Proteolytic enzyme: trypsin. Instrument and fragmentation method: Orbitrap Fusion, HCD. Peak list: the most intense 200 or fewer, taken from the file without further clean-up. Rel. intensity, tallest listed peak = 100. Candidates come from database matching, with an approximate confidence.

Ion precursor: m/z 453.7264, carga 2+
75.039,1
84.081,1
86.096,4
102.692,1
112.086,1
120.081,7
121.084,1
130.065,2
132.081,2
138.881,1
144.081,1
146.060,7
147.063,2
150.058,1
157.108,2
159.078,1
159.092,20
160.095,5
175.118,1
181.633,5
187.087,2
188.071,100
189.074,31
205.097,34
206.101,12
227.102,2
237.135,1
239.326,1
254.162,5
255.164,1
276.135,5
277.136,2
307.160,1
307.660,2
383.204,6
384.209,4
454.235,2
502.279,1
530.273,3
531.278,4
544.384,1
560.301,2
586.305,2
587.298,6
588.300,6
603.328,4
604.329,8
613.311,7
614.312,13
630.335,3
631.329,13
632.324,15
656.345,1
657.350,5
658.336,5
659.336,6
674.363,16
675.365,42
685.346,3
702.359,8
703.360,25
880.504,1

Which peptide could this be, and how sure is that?
RPEFTAW
Posterior probability: 99%

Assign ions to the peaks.
112.086 is immonium R-NH3, 120.081 is immonium F, 121.084 is immonium F isotope, 159.092 is immonium W, 160.095 is immonium W isotope, 187.087 is y1-H2O, 205.097 is y1, 206.101 is y1 isotope, 237.135 is b2-NH3, 254.162 is b2, 255.164 is b2 isotope, 276.135 is y2, 307.160 is b5-H2O^2, 383.204 is b3, 502.279 is a4, 530.273 is b4, 613.311 is b5-H2O, 674.363 is a6, 702.359 is b6

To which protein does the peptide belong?
Nucleic acid-binding protein (MGN6.19, F4JXC2), residues 205 to 211; number of other genes with the same peptide: 4.

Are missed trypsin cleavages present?
Zero.

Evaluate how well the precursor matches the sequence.
Theoretical m/z 453.7271; mass error -1.4 ppm.

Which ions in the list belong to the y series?
y1 and y2.